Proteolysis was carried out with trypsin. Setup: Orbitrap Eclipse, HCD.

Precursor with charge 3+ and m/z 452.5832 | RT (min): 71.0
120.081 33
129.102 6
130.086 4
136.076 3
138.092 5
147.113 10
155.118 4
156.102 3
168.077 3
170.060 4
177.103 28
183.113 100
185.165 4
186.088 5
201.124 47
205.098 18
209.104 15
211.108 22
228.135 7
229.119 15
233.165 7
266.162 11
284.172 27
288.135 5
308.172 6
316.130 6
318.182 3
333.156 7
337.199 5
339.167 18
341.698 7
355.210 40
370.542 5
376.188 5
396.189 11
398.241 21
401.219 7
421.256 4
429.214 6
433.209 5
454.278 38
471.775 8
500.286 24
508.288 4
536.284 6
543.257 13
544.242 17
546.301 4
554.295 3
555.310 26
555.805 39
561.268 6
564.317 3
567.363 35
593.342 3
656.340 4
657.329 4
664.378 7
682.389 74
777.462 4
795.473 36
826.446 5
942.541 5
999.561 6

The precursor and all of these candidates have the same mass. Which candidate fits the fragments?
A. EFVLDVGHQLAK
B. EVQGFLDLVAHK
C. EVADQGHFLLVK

Select B (EVQGFLDLVAHK). Count the b and y ions that match: 2 for A, 16 for B and 3 for C.

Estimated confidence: almost certain, 99%
Fragment matches:
y6: 682.39
a2: 201.12
y3: 355.21
y10-17(2+): 555.81
y4: 454.28
y7: 795.47
y5: 567.36
immonium F: 120.08
internal GF-28: 177.10
y2: 284.17
y10-18(2+): 555.31
y9(2+): 500.29
b2-18: 211.11
y7(2+): 398.24
b3-18: 339.17
internal GF: 205.10
b5-17: 544.24
internal AH: 209.10
b2: 229.12
b5-18: 543.26
b4-18: 396.19
y2-18: 266.16
y1: 147.11
y8(2+): 471.78
internal QGF: 333.16
y6-18: 664.38
internal VQ: 228.14
y6(2+): 341.70
b5: 561.27
internal VAH: 308.17
y9: 999.56
y1-18: 129.10
y8: 942.54
y3-18: 337.20
internal GFLD: 433.21
internal FLD: 376.19
internal QG: 186.09
y1-17: 130.09
b6-17: 657.33
internal LVAH: 421.26
b6-18: 656.34
y7-18: 777.46
internal GFL: 318.18
y10(2+): 564.32